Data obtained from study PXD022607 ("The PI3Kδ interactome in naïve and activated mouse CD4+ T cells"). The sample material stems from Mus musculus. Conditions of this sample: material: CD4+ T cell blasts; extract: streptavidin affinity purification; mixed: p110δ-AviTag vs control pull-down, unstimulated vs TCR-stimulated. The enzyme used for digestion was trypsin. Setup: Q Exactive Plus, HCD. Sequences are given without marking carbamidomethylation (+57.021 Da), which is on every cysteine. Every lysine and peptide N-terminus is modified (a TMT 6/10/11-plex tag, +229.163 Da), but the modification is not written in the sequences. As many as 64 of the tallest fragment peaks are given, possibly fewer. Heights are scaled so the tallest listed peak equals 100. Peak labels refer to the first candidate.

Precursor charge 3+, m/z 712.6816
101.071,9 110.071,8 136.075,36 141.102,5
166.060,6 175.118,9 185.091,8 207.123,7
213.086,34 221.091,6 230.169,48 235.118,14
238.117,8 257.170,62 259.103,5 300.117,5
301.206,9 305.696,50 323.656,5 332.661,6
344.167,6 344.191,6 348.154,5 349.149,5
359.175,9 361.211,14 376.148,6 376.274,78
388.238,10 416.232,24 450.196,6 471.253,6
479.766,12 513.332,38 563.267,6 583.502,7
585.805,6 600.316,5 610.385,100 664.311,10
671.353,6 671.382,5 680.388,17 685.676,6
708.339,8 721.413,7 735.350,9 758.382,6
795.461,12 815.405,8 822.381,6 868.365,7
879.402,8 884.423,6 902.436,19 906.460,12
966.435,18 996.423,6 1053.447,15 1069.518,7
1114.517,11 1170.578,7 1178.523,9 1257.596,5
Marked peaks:
376.274	y1 +K
513.332	y2 +H
257.170	y2^2
610.385	y3 +P
305.696	y3^2
795.461	y5 +GQ
479.766	y6^2 +Y
585.805	y8^2 +PD
301.206	b1 +A
416.232	b2 +D
563.267	b3 +M[+15.9949]
664.311	b4 +T
735.350	b5 +A
822.381	b6 +S
879.402	b7 +G
966.435	b8 +S
1178.523	b10 +PD
721.413	y4-NH3
361.211	y4-NH3^2
471.253	y6-NH3^2
600.316	b4-CH4SO
671.353	b5-CH4SO
758.382	b6-CH4SO
815.405	b7-CH4SO
902.436	b8-CH4SO
1114.517	b10-CH4SO
388.238	a2
185.091	int(SP)
207.123	int(PH-CO)
213.086	int(PD)
221.091	int(YG)
235.118	int(PH)
300.117	int(SPD)
349.149	int(YGQ)
376.148	int(PDY)
101.071	imm Q
110.071	imm H
136.075	imm Y
230.169	whole tag
Possible peptides:
1. ADM[+15.9949]TASGSPDYGQPHK, 0.99
Modified residues: oxidation on M3 | Molecular formula: C85[13C]8H144N22[15N]2O31S | Intensity explained: 80% | Bonds covered: 13 of 15 | Organism: Mus musculus | Order not shown by the fragments: P9-D10, G12-Q13